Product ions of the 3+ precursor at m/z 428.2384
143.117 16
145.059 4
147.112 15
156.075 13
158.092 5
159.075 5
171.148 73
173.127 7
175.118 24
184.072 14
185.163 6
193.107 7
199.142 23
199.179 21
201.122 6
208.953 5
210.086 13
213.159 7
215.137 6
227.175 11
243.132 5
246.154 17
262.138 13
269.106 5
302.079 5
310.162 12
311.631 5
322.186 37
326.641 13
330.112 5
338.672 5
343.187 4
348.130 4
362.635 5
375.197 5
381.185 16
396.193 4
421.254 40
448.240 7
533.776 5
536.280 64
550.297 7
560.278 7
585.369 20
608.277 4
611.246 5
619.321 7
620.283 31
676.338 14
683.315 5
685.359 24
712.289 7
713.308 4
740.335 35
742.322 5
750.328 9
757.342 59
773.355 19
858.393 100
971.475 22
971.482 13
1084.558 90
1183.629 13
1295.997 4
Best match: VVLLTHGDSVDK
Chance of being right: 99%
Modified residues: none
Bonds covered: 9 of 11
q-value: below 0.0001
Taxon: Homo sapiens
Measured neutral mass: 1281.693 Da
Interpreted peaks: 147.112 -> y1+ | 171.148 -> a2+ | 185.163 -> VL-CO internal | 199.142 -> b2+ | 199.179 -> LL-CO internal | 213.159 -> VL internal | 215.137 -> LT internal | 227.175 -> LL internal | 262.138 -> y2+ | 448.240 -> y4+ | 533.776 -> y10-H2O++ | 620.283 -> y6+ | 757.342 -> y7+ | 858.393 -> y8+ | 971.482 -> y9+ | 1084.558 -> y10+ | 1183.629 -> y11+

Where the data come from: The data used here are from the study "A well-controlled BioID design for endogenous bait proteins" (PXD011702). Sample source (organism): Homo sapiens. Sample conditions: strain: HCT116; material: cells; treatment: doxorubicin and biotin; dose: doxorubicin 1 µM; biotin 50 µM; time: 24 h; medium: McCoy's 5A with dialyzed FBS; extract: streptavidin enrichment of biotinylated proteins. Protease: trypsin. Instrument = Q Exactive. Multiply charged fragments may be listed at their singly charged m/z, since the data were charge-deconvoluted.